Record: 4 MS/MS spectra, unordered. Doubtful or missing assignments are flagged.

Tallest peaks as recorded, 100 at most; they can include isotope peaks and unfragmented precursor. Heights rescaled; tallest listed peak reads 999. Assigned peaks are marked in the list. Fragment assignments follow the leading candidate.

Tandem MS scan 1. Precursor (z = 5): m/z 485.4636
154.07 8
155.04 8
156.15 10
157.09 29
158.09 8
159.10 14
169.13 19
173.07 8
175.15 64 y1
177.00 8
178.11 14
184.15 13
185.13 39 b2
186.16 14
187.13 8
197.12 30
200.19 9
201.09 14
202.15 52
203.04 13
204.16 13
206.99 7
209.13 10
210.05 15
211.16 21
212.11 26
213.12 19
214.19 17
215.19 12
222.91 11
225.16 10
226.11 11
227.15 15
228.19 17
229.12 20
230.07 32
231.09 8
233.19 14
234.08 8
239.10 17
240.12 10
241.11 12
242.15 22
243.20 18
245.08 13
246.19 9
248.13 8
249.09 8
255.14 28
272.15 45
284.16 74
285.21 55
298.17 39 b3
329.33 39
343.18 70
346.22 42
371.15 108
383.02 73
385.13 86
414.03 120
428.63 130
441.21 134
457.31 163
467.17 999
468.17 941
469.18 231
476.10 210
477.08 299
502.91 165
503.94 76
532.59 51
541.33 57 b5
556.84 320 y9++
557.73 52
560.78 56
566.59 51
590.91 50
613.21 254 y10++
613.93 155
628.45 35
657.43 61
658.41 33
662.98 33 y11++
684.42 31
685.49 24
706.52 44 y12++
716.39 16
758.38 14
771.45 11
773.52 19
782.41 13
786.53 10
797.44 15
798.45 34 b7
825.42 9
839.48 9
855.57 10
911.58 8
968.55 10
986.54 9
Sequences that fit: {"IALQDKEITSVLS[+27.9949]NLHESNKR": 0.35, "IALQDKEITSVLSNLHES[+27.9949]NKR": 0.35, "IALQDKEITSVLSNLHESNK[+27.9949]R": 0.10}
Protein match: Transcription regulatory protein SNF12 (SNF12, P53628)

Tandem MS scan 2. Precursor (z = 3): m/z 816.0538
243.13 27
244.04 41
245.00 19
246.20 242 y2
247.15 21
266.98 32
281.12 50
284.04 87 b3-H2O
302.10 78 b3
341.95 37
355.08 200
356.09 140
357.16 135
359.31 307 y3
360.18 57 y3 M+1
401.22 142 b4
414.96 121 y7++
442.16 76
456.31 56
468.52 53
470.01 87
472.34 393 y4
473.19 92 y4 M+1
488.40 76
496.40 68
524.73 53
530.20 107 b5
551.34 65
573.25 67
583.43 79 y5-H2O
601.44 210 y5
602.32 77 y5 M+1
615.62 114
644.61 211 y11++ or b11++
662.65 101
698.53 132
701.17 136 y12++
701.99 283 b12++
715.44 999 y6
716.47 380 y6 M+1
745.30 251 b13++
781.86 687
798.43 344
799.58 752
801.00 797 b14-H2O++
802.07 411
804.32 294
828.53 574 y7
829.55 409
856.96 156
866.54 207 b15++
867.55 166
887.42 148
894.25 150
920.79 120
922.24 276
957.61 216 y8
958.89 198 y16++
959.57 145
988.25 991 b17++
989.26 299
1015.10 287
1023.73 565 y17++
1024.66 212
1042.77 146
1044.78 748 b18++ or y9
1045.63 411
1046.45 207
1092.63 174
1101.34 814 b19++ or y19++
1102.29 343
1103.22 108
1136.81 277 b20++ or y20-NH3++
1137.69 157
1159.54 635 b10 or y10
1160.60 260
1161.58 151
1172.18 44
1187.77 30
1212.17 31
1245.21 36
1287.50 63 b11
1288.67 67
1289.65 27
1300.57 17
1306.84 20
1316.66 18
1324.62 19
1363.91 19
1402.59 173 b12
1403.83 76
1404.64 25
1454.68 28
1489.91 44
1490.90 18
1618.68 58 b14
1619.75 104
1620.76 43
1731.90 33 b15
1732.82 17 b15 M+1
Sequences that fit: {"[+27.9949]-ESGVEEEEELKDSEINEILAR": 0.45, "ES[+27.9949]GVEEEEELKDSEINEILAR": 0.45}
Protein match: Transcription regulatory protein SNF2 (SNF2, P22082)

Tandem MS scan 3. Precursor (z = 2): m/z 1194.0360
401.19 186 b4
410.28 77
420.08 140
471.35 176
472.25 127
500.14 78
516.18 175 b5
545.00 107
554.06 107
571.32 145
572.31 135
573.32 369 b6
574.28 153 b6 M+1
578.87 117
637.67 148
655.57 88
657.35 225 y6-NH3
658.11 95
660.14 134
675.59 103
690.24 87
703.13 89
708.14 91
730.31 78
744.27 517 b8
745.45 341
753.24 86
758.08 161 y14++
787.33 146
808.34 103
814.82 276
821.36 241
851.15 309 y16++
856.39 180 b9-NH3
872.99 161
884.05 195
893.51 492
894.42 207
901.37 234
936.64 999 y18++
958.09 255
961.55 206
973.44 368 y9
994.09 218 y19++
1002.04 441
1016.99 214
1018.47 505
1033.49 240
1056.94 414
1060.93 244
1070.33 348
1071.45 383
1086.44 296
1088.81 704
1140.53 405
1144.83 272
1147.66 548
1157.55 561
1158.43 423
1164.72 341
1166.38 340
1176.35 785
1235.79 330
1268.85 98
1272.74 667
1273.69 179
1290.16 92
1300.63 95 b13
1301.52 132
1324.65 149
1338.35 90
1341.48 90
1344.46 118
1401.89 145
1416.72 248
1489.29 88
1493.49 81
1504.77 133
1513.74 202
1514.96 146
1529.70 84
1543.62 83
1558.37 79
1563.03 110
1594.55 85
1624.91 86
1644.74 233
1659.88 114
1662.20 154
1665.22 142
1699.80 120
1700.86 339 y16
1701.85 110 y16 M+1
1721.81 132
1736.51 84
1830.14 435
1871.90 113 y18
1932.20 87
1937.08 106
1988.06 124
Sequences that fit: {"SEAIDGNGEIKGENIDADN[+0.9840]DGPR": 0.40, "SEAIDGN[+0.9840]GEIKGENIDADNDGPR": 0.35, "SEAIDGNGEIKGEN[+0.9840]IDADNDGPR": 0.05}
Protein match: Transcription regulatory protein SNF2 (SNF2, P22082)

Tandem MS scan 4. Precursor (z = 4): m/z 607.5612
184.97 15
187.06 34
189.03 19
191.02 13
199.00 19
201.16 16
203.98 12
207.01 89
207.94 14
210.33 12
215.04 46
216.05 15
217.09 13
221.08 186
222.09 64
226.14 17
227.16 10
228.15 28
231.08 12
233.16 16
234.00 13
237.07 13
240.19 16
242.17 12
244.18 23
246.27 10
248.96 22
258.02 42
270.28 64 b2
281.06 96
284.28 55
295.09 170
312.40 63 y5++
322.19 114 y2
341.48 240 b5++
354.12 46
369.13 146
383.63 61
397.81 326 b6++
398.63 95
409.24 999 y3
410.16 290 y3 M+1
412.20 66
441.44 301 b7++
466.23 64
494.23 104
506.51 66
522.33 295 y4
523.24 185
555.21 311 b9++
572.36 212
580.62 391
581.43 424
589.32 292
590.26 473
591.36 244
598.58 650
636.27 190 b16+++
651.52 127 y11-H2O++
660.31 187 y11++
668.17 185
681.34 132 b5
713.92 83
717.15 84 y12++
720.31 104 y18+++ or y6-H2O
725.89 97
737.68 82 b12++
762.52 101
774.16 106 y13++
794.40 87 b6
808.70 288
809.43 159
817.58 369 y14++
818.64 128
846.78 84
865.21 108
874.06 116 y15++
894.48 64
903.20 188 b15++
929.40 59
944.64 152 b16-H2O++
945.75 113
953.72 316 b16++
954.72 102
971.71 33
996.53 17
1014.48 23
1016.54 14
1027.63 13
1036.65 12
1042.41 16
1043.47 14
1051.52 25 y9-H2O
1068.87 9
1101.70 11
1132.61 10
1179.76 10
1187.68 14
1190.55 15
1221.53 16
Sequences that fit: {"LRPE[+57.0215]QLSNIIHDESDTISFR": 0.70}

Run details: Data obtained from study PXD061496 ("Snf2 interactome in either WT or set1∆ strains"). The sample was sourced from Saccharomyces cerevisiae. The study asks whether the histone H3K4 methyltransferase complex SET1C/COMPASS interacts with and methylates the SWI/SNF remodeler subunit Snf2 in vivo. GFP-tagged Snf2 was affinity-purified with GFP nanobodies from wild-type and set1 deletion yeast strains (three biological replicates each, plus untagged controls), and co-purifying proteins and modifications were identified by LC-MS/MS. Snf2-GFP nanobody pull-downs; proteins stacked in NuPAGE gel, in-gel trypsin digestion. For digestion, trypsin was used. MS used: Orbitrap Fusion. The fragment scans are low resolution (about ±0.5 m/z).